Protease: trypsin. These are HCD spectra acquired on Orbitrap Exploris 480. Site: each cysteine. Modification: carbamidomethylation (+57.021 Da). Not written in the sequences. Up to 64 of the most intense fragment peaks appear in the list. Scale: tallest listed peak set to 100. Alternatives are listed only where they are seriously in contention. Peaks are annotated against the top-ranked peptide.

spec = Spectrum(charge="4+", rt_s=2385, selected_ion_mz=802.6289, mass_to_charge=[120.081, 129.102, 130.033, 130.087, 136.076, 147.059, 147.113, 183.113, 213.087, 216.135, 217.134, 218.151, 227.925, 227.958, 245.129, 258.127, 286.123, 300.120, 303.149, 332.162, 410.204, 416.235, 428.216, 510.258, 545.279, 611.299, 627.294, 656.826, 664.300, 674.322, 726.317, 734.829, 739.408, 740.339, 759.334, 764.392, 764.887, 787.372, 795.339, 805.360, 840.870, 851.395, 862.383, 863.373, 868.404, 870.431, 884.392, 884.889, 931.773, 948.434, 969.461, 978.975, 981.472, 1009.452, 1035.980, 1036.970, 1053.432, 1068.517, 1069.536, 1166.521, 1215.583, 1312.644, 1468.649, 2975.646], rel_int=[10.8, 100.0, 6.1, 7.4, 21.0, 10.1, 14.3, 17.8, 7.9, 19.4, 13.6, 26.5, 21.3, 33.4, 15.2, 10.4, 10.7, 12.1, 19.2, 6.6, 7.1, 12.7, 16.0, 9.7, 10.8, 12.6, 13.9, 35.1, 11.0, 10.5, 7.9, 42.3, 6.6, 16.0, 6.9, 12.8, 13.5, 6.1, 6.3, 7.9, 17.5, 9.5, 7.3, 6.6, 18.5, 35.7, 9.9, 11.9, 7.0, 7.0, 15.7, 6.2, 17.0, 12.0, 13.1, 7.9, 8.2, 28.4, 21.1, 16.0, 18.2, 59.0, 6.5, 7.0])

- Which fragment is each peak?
  147.11	y1 +K
218.15	y2 +A
510.26	y4 +YE
611.30	y5 +T
868.40	y7 +QE
1068.52	y9 +SL
1215.58	y10 +F
1312.64	y11 +P
656.83	y11^2+
764.39	y13^2+ +SK
870.43	y15^2+ +PD
1035.98	y18^2+ +DTD
303.15	b2 +CK[Methyl]
416.24	b3 +L
545.28	b4 +E
674.32	b5 +E
805.36	b6 +M
862.38	b7 +G
1009.45	b8 +F
1468.65	b12
734.83	b12^2+
840.87	b14^2+ +PD
884.39	b15^2+ +S
948.43	b16^2+ +K
129.10	y1-H2O
130.09	y1-NH3
969.46	y17-H2O^2+
286.12	b2-NH3
726.32	b12-NH3^2+
213.09	int. DP
216.14	int. SK
217.13	int. PF-CO
245.13	int. PF
300.12	int. PDS
332.16	int. PFS
428.22	int. PDSK
120.08	imm(F)
136.08	imm(Y)
764.89	y13^2+ isotope
884.89	b15^2+ isotope

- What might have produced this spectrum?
  CK[Methyl]LEEMGFKDTDPDSKPFSLQETYEAK
Reliability: fairly high

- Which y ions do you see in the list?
  y1, y2, y4, y5, y7, y9, y10, y11, y13, y15 and y18.

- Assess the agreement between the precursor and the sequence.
  The theoretical m/z is 802.6270, which gives an error of +2.4 ppm.

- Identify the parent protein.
  Septin-6 (Septin6, Q9R1T4, Mus musculus), residues 301 to 327; the same sequence is also encoded elsewhere (other genes: 5).